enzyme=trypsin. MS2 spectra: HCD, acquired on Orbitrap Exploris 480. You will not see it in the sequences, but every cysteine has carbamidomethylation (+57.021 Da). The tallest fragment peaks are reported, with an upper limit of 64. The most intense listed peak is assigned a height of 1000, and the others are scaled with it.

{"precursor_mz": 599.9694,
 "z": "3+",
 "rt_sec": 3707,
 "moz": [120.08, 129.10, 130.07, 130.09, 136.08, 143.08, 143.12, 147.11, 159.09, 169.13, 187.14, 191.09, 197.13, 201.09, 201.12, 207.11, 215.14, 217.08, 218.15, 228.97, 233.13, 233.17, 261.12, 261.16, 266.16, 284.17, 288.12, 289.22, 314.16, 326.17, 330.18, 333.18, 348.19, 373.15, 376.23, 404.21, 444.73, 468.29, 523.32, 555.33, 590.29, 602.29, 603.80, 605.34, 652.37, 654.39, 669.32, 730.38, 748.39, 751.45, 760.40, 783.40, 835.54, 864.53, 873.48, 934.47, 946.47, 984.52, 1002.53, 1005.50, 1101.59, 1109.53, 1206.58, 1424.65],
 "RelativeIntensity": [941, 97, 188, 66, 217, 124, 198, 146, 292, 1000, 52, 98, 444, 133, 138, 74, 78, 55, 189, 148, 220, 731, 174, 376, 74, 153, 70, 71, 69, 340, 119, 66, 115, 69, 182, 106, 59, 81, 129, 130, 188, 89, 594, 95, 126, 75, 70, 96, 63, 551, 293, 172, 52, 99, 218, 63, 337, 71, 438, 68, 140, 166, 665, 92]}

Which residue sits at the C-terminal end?
It is lysine (K).

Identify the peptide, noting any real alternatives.
- IFLSMPYYMESFK[Methyl]K 90%

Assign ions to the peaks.
immonium F (120.08), a2 (233.17), y9 (1206.58), y9^2 (603.80), b2 (261.16), y7 (946.47), immonium Y (136.08), y6 (783.40), y8 (1109.53), y1 (147.11), y4 (523.32), y5 (652.37), int FLS-18 (330.18), int FLS (348.19), y1-18 (129.10), y11 (1424.65), y2 (289.22), y10^2 (669.32), y1-17 (130.09)

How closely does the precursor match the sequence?
The calculated m/z equals 599.9700; accordingly, the error equals -1.0 ppm.

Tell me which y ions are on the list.
y1, y2, y4, y5, y6, y7, y8, y9, y10 and y11.

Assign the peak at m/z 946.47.
The m/z 946.47 peak is y7, meaning the last 7 residues (YMESFKK), charge 1+.

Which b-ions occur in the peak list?
b2.